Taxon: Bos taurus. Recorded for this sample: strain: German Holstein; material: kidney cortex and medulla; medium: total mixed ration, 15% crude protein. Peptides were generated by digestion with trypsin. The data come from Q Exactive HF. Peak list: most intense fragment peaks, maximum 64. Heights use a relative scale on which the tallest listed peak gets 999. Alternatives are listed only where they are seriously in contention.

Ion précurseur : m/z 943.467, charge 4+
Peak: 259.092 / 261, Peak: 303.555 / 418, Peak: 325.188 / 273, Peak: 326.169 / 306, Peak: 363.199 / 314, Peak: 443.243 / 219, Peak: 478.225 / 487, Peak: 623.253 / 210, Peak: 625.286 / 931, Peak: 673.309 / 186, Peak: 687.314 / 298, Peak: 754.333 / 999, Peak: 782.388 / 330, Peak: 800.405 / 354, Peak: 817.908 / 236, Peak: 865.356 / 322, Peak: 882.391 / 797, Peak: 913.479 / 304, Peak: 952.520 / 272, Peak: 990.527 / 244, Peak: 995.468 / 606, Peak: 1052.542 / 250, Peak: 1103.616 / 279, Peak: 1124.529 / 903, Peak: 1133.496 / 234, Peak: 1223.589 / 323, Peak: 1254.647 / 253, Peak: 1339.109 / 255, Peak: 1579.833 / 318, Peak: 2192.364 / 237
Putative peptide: LSELEDLLPSR(+0.98)PEVPNIIGDTEEVELQEFDSTR (0.40)
Precursor neutral mass: 3769.839 Da
Peak annotations:
Peak: 259.092 / 261 internal EE, Peak: 303.555 / 418 unassigned, Peak: 325.188 / 273 internal PNI, Peak: 326.169 / 306 internal PEV, Peak: 363.199 / 314 y3, Peak: 443.243 / 219 b4, Peak: 478.225 / 487 y4, Peak: 623.253 / 210 unassigned, Peak: 625.286 / 931 y5, Peak: 673.309 / 186 unassigned, Peak: 687.314 / 298 b6, Peak: 754.333 / 999 y6, Peak: 782.388 / 330 b7-H2O, Peak: 800.405 / 354 b7, Peak: 817.908 / 236 unassigned, Peak: 865.356 / 322 y7-NH3, Peak: 882.391 / 797 y7, Peak: 913.479 / 304 b8, Peak: 952.520 / 272 b17 2+, Peak: 990.527 / 244 unassigned, Peak: 995.468 / 606 y8, Peak: 1052.542 / 250 unassigned, Peak: 1103.616 / 279 unassigned, Peak: 1124.529 / 903 y9, Peak: 1133.496 / 234 unassigned, Peak: 1223.589 / 323 y10, Peak: 1254.647 / 253 b11, Peak: 1339.109 / 255 unassigned, Peak: 1579.833 / 318 b14, Peak: 2192.364 / 237 unassigned